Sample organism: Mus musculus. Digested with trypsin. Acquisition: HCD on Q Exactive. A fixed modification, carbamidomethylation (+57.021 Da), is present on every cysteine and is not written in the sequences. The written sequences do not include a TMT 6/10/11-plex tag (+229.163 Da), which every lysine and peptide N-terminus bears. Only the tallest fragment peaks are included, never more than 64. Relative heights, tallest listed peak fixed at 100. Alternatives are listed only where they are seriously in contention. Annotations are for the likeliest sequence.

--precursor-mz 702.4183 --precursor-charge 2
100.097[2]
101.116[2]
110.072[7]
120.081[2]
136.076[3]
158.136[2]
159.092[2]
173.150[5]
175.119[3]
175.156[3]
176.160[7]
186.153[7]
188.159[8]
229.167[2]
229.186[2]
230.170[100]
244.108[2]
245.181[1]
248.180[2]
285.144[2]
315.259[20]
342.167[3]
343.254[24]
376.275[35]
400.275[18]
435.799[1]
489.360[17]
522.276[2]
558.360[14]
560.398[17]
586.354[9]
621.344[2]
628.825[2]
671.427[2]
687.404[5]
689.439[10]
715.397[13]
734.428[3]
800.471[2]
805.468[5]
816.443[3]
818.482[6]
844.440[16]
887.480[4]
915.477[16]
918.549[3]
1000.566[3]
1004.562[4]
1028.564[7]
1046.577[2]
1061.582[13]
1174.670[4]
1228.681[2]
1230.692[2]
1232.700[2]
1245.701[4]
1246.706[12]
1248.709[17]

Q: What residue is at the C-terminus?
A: Lysine, i.e. K.

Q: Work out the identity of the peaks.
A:
- y1 +K, 376.275
- y2 +L, 489.360
- y3 +A, 560.398
- y4 +E, 689.439
- y5 +E, 818.482
- y6 +W, 1004.562
- y7 +G, 1061.582
- b1 +L, 343.254
- b2 +G, 400.275
- b3 +W, 586.354
- b4 +E, 715.397
- b5 +E, 844.440
- b6 +A, 915.477
- b7 +L, 1028.564
- y4-H2O, 671.427
- y5-H2O, 800.471
- a1, 315.259
- a3, 558.360
- a4, 687.404
- a5, 816.443
- a6, 887.480
- a7, 1000.566
- internal-GW, 244.108
- Imm-W, 159.092
- tag ion, 230.170

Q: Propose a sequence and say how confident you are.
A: LGWEEALK (99%)

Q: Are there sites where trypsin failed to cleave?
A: Zero missed sites.

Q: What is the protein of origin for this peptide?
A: Nebulin (Neb, A0A571BF58), residues 2269 to 2276.

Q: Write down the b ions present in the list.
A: b1, b2, b3, b4, b5, b6 and b7.

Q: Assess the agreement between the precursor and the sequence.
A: We calculate m/z 702.4186, so the error is -0.4 ppm.